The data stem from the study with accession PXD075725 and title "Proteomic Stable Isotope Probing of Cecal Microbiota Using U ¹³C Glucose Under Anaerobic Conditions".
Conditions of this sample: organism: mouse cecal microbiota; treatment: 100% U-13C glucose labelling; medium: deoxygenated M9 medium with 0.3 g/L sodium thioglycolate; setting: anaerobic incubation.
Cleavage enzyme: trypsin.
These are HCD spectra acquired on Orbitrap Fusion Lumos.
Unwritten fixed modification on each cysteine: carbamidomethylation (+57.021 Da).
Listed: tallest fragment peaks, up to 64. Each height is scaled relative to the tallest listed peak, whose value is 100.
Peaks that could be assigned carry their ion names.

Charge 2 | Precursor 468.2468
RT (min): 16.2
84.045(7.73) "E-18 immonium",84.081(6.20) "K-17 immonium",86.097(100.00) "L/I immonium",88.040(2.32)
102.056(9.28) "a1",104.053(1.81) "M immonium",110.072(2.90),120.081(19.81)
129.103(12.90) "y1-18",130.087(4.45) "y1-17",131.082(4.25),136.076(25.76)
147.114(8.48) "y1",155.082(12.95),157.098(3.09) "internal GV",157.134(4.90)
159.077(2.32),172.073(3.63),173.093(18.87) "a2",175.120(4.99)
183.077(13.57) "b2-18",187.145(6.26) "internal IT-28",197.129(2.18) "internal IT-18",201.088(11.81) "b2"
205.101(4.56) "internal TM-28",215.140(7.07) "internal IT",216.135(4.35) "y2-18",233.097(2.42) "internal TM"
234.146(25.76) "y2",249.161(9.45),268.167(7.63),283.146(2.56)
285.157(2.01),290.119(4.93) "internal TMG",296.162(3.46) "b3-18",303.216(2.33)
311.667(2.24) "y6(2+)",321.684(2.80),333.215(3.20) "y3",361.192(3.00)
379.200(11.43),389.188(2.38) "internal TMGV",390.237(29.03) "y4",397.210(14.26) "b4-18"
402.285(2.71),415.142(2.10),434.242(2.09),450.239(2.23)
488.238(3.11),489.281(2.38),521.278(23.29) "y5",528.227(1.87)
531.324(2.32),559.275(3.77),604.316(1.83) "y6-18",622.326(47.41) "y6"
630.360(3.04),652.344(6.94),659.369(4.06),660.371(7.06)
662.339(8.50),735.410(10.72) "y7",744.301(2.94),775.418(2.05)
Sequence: EAITMGVSK (99%)
Modified residues: none | Theoretical neutral mass: 934.4794 Da | Mass error: -0.3 ppm | Bond coverage: 7 of 8 | Precursor neutral mass: 934.479 Da | Order not fixed by the main ion series: E1-A2